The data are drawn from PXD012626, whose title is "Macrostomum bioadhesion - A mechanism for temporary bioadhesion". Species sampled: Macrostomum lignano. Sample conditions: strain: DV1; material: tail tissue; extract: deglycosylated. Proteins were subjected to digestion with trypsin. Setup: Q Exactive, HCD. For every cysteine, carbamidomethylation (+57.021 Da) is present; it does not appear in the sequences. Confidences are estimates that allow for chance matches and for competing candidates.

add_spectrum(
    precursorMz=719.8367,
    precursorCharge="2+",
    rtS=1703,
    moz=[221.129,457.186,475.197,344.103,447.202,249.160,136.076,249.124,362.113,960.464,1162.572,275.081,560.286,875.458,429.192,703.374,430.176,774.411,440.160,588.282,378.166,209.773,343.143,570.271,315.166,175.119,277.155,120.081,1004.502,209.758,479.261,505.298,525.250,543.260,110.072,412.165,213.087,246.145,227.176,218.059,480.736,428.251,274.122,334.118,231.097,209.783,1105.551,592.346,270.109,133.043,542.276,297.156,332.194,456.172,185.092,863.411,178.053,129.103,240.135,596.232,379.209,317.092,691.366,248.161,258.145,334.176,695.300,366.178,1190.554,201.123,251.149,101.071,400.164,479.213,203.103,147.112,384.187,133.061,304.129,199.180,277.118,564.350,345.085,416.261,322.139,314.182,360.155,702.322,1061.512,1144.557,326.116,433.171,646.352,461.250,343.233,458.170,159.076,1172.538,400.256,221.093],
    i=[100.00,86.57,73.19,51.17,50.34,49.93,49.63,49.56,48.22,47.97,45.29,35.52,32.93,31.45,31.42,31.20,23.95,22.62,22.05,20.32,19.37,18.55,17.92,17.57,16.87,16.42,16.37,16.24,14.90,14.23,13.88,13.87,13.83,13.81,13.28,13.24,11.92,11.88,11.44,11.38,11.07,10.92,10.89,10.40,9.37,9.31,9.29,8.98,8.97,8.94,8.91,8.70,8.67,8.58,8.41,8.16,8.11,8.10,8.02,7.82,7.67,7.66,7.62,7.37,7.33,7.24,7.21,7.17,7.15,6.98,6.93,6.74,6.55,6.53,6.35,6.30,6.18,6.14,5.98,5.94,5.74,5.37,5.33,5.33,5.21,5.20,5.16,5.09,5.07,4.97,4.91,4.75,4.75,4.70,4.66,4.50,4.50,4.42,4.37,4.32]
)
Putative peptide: TFETPGDADGTVTK (confident)
Formula: C61H95N15O25 | Error: -2.4 ppm | Explained intensity: 20% | Backbone bonds with an ion: 8 of 13 | Observed mass: 1437.659 Da | Residues the ladder does not order: T1-F2, G6-D7, A8-D9, G10-V12
Ion assignments:
y1: 147.112
y2: 248.161
y5: 505.298
y7: 691.366
y9: 863.411
y10: 960.464
y10(2+): 480.736
y11: 1061.512
y12: 1190.554
b2: 249.124
b3: 378.166
b4: 479.213
y1-H2O: 129.103
y12-H2O: 1172.538
b3-H2O: 360.155
a2: 221.129
immonium F: 120.081